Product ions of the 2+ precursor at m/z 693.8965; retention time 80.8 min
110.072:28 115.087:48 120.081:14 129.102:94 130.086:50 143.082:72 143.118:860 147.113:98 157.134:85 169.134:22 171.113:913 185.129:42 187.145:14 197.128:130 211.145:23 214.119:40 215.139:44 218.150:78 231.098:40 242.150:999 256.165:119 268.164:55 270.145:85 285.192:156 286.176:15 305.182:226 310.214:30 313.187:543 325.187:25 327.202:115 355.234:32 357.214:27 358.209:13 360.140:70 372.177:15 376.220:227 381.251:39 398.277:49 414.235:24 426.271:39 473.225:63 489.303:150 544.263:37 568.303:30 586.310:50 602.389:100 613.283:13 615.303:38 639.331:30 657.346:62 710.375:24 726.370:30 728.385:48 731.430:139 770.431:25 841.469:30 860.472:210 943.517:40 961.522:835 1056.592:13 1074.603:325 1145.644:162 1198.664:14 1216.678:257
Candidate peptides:
1. AVAAITEELLASAK: firm
Formula: C61H107N15O21; Monoisotopic mass: 1385.7766 Da; Mass error: +1.3 ppm; Matched intensity: 90%; Bonds covered: 12 of 13; Measured neutral mass: 1385.778 Da
Fragment annotation: y(1) +K 147.113, y(2) +A 218.150, y(3) +S 305.182, y(4) +A 376.220, y(5) +L 489.303, y(6) +L 602.389, y(7) +E 731.430, y(8) +E 860.472, y(9) +T 961.522, y(10) +I 1074.603, y(11) +A 1145.644, y(12) +A 1216.678, b(2) +AV 171.113, b(3) +A 242.150, b(4) +A 313.187, b(5) +I 426.271, y(1)-18 129.102, y(1)-17 130.086, y(4)-18 358.209, y(7)-18^2+ 357.214, y(9)-18 943.517, y(10)-18 1056.592, y(12)-18 1198.664, a(2) 143.118, a(4) 285.192, a(5) 398.277, int AA-28 115.087, int AA 143.082, int AI-28 157.134, int AI 185.129, int IT-28 187.145, int IT-18 197.128, int IT 215.139, int TE 231.098, int AAI 256.165, int AIT-18 268.164, int AIT 286.176, int VAAI 355.234, int TEE 360.140, int EEL 372.177, int ITEE 473.225

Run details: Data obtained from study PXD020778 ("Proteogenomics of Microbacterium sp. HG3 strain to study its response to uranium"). organism=Microbacterium sp. Experimental condition: strain: HG3. enzyme=trypsin. The mass spectrometer was Q Exactive HF.